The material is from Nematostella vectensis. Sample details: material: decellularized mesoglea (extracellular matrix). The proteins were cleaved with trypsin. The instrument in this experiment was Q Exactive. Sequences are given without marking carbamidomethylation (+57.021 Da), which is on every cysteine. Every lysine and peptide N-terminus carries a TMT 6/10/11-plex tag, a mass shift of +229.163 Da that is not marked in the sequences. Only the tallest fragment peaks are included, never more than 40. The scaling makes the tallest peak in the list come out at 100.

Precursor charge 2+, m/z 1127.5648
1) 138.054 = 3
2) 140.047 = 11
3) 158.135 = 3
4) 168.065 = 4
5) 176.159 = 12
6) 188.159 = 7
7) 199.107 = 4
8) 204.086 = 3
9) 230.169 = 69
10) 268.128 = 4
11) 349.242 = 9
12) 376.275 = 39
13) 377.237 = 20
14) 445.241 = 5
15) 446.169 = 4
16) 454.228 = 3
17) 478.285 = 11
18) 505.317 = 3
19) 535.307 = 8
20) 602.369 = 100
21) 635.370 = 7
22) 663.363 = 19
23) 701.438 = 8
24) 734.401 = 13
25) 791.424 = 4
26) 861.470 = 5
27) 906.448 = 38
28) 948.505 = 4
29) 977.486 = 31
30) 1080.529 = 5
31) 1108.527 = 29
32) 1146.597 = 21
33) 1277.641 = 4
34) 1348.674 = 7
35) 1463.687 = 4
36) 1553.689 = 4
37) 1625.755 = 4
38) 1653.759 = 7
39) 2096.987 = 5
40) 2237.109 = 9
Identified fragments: 199.107 is internal PT, 230.169 is intact tag, 349.242 is a1, 376.275 is y1, 377.237 is b1, 446.169 is internal PTSC, 478.285 is b2, 505.317 is y2, 535.307 is b3, 602.369 is y3, 635.370 is a4, 663.363 is b4, 701.438 is y4, 734.401 is b5, 791.424 is b6, 861.470 is y5, 906.448 is b7, 948.505 is y6, 977.486 is b8, 1080.529 is a9, 1108.527 is b9, 1146.597 is y8, 1277.641 is y9, 1348.674 is y10, 1553.689 is b13
Interpretation: FTGQAGN[Deamidated]AMPTSCVPEK (prob. 99%)
Mods: deamidation on N7
Elemental formula: C91[13C]8H158N22[15N]2O31S2
Calculated mass: 2253.1175 Da
Share of listed intensity explained: 84%
Backbone bonds with an ion: 15 of 16
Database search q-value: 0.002
Protein match: UMOD/GP2/OIT3-like D8C domain-containing protein (NEMVEDRAFT_v1g239786, A7RPI5)
Location: 83-99
Stretches of unproven order: P10-T11